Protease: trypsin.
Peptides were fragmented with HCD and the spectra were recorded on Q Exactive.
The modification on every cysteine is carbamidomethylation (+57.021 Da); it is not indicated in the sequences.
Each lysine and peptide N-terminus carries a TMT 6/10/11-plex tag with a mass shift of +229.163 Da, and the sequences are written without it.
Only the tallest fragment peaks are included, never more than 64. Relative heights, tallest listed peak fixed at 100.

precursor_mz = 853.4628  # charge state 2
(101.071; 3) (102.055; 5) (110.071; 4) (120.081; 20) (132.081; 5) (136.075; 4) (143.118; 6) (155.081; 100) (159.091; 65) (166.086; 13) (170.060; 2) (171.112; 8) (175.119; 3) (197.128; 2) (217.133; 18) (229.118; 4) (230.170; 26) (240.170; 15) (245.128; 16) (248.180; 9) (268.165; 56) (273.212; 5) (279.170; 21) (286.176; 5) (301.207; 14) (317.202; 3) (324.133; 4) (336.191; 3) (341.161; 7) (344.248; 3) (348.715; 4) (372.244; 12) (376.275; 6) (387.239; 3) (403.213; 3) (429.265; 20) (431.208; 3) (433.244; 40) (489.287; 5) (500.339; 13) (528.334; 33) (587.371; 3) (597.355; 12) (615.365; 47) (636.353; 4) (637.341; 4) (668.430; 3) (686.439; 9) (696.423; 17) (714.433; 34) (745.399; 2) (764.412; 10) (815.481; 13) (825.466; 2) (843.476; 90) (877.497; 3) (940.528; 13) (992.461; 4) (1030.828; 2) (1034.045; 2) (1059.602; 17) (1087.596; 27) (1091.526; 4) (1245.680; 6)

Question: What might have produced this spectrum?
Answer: AAGVSVEPFWPGLF (confident)

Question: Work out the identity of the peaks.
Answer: {"166.086": "y1", "279.170": "y2", "336.191": "y3", "433.244": "y4", "301.207": "b1", "372.244": "b2", "429.265": "b3", "528.334": "b4", "615.365": "b5", "714.433": "b6", "843.476": "b7", "940.528": "b8", "1087.596": "b9", "597.355": "b5-H2O", "696.423": "b6-H2O", "825.466": "b7-H2O", "273.212": "a1", "344.248": "a2", "500.339": "a4", "587.371": "a5", "686.439": "a6", "815.481": "a7", "1059.602": "a9", "143.118": "internal GL-CO", "155.081": "internal PG", "171.112": "internal GL", "217.133": "internal PF-CO", "229.118": "internal VE", "245.128": "internal PF", "268.165": "internal PGL", "286.176": "internal VSV", "341.161": "internal WPG", "431.208": "internal PFW", "102.055": "imm E", "120.081": "imm F", "159.091": "imm W", "230.170": "whole tag"}

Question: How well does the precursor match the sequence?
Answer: The error is +1.9 ppm relative to the theoretical m/z of 853.4612.

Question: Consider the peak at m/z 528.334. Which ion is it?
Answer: m/z 528.334 is b4: the first 4 residues (AAGV), charge 1+.

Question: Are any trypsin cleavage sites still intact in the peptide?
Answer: Missed sites: 0.